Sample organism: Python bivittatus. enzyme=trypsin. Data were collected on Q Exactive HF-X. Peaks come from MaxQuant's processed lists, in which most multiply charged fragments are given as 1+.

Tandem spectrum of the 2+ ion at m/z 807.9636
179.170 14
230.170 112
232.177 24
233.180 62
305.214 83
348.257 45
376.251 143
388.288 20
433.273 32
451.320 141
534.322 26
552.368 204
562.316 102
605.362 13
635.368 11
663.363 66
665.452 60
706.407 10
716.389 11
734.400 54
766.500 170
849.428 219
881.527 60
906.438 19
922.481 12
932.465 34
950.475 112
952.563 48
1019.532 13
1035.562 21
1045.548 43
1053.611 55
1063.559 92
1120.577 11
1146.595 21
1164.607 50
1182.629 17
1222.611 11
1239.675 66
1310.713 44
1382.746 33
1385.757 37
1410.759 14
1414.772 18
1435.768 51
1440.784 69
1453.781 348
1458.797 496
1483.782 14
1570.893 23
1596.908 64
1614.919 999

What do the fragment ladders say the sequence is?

The uncharged mass of the precursor at m/z 807.9636 (2+) is 1613.913 Da.

Reading the y ions from the C-terminus, with water plus a proton (19.018) as the start:
y1 451.320: +432.302 = K(+304.21)
y2 552.368: +101.048 = T
y3 665.452: +113.084 = L/I
y4 766.500: +101.048 = T
y5 881.527: +115.027 = D
y6 952.563: +71.036 = A
y7 1053.611: +101.048 = T
y? 1239.675: +186.064 = a gap that fits W, or A + D, or E + G (order open)
From the last y ion to the intact peptide (MH+): 375.24 = A with the terminal +304.21

b series, read from the N-terminus, beginning at a proton (1.007):
b1 376.251: +375.244 = A with the terminal +304.21
b2 433.273: +57.022 = G
b3 562.316: +129.043 = E
b4 663.363: +101.047 = T
b5 734.400: +71.037 = A
b6 849.428: +115.028 = D
b7 950.475: +101.047 = T
b8 1063.559: +113.084 = L/I
b9 1164.607: +101.048 = T
What remains between the final b ion and the whole peptide (MH+, less water)? 432.30 = K(+304.21)

Matched peptide: [+304.2071]-AGETADTITK[+304.2071]. Calculated mass: 1613.912 Da. The ladders do not distinguish L from I.

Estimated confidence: very high
Explained peaks: 305.214 is whole tag | 348.257 is a1 | 376.251 is b1 | 433.273 is b2 | 451.320 is y1 | 534.322 is a3 | 552.368 is y2 | 562.316 is b3 | 635.368 is a4 | 663.363 is b4 | 665.452 is y3 | 706.407 is a5 | 716.389 is b5-H2O | 734.400 is b5 | 766.500 is y4 | 849.428 is b6 | 881.527 is y5 | 922.481 is a7 | 932.465 is b7-H2O | 950.475 is b7 | 952.563 is y6 | 1035.562 is a8 | 1045.548 is b8-H2O | 1053.611 is y7 | 1063.559 is b8 | 1146.595 is b9-H2O | 1164.607 is b9 | 1239.675 is y9 | 1614.919 is prec